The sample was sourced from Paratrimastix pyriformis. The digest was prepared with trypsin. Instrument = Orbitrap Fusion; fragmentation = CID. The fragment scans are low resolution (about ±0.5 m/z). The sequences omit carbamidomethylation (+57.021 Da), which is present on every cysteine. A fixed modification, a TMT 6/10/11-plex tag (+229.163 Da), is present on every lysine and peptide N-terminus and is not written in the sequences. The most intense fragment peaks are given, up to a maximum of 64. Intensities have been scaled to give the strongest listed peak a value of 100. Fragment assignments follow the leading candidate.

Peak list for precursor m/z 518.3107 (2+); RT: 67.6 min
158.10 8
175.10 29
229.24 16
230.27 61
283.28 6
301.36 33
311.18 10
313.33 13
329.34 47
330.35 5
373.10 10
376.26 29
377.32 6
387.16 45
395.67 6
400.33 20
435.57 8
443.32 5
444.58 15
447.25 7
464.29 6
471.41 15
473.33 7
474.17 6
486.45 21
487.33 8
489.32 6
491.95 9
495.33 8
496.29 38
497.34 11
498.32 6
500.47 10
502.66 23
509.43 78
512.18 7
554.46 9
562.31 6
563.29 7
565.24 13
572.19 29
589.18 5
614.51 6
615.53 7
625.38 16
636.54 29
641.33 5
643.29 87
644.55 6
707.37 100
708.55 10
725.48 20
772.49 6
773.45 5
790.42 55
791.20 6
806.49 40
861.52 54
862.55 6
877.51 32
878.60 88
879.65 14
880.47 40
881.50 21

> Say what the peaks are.
175.10: y(1) +R | 464.29: y(4) +AFA | 565.24: y(5) +T | 283.28: y(5) 2+ | 636.54: y(6) +A | 707.37: y(7) +A | 329.34: b(1) +V | 400.33: b(2) +A | 471.41: b(3) +A | 572.19: b(4) +T | 643.29: b(5) +A | 790.42: b(6) +F | 861.52: b(7) +A | 158.10: y(1)-NH3 | 376.26: y(3)-NH3 | 447.25: y(4)-NH3 | 554.46: b(4)-H2O | 625.38: b(5)-H2O | 772.49: b(6)-H2O | 301.36: a(1) | 443.32: a(3) | 509.43: precursor-H2O 2+ | 377.32: y(3)-NH3 13C | 708.55: y(7) 13C | 862.55: b(7) 13C

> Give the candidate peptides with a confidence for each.
VAATAFAR
Confidence in the match: 99%
Competing matches: none

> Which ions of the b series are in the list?
b1, b2, b3, b4, b5, b6 and b7.

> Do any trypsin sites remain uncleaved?
No.